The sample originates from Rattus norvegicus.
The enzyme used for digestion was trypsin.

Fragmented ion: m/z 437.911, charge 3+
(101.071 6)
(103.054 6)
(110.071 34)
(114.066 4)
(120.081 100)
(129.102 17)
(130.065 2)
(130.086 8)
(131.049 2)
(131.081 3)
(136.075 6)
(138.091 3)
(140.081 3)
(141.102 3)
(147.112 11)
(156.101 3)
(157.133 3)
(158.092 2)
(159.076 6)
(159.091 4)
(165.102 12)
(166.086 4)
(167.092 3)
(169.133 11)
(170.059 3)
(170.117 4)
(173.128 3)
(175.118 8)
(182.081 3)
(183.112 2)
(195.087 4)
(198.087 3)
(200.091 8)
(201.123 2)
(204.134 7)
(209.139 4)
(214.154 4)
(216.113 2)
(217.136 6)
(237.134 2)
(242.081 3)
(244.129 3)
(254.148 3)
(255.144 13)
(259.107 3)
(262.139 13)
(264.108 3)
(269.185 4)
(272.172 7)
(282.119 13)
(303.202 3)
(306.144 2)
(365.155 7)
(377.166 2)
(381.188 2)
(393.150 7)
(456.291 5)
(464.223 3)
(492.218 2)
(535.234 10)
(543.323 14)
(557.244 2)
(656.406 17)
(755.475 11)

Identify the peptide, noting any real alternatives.
FQSGHVLSALPR, confident

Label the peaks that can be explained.
immonium Q 101.071, immonium H 110.071, immonium F 120.081, SA-CO internal 131.081, y1-NH3 158.092, SA internal 159.076, GH-CO internal 167.092, LS-CO internal 173.128, y1 175.118, LS-H2O internal 183.112, GH internal 195.087, LS internal 201.123, HV-CO internal 209.139, HV internal 237.134, y2-NH3 255.144, b2-NH3 259.107, SGH-H2O internal 264.108, y2 272.172, SGH internal 282.119, SGHV internal 381.188, y4 456.291, y5 543.323, b5 557.244, y6 656.406, y7 755.475

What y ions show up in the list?
y1, y2, y4, y5, y6 and y7.

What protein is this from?
Carboxypeptidase B2 (Cpb2, Q9EQV9), residues 22 to 33.

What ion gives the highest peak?
m/z 120.081 corresponds to immonium F, i.e. the immonium ion of phenylalanine.

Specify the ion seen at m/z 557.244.
At m/z 557.244 the ion is b5, which denotes the first 5 residues (FQSGH), charge 1+.